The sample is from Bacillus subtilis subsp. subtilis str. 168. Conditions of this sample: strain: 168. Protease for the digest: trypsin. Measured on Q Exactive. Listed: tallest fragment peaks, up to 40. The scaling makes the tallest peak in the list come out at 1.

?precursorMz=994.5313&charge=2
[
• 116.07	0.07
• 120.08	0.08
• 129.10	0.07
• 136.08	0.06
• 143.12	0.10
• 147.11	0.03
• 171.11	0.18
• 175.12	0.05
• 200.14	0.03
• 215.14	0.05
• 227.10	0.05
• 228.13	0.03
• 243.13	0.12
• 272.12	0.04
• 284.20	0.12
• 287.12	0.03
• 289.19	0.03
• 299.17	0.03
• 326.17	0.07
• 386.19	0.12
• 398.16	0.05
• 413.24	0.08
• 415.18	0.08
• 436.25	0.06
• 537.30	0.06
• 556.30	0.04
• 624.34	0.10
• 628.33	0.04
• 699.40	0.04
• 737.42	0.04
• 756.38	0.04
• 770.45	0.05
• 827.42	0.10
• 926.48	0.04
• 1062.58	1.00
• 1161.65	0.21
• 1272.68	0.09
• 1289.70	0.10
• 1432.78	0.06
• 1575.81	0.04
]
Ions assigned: 147.11 -> y1, 289.19 -> y3, 436.25 -> y4, 537.30 -> y5, 624.34 -> y6, 737.42 -> y7, 1062.58 -> y10, 1161.65 -> y11, 1289.70 -> y12, 1432.78 -> y13, 1575.81 -> y14, 171.11 -> b2, 284.20 -> b3, 413.24 -> b4, 556.30 -> b5, 827.42 -> b7, 926.48 -> b8, 129.10 -> y1-18, 200.14 -> y2-18, 1272.68 -> y12-17, 143.12 -> a2, 215.14 -> internal LE-28, 227.10 -> internal PE, 228.13 -> internal QV, 243.13 -> internal LE, 272.12 -> internal E(+14.02)Q, 287.12 -> internal E(+14.02)E(+14.02), 326.17 -> internal VPE, 386.19 -> internal LEE(+14.02), 415.18 -> internal E(+14.02)E(+14.02)Q, 120.08 -> imm F
Possible peptides:
#1 AVLEE(+14.02)E(+14.02)QVPEVLSTFAAK [probable]
Chemical formula: C90H146N20O30; Theoretical neutral mass: 1987.0514 Da; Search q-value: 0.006; Protein: Glutamate--tRNA ligase (gltX, P22250); Measured neutral mass: 1987.048 Da; Order taken from the database: A1-V2, P9-V11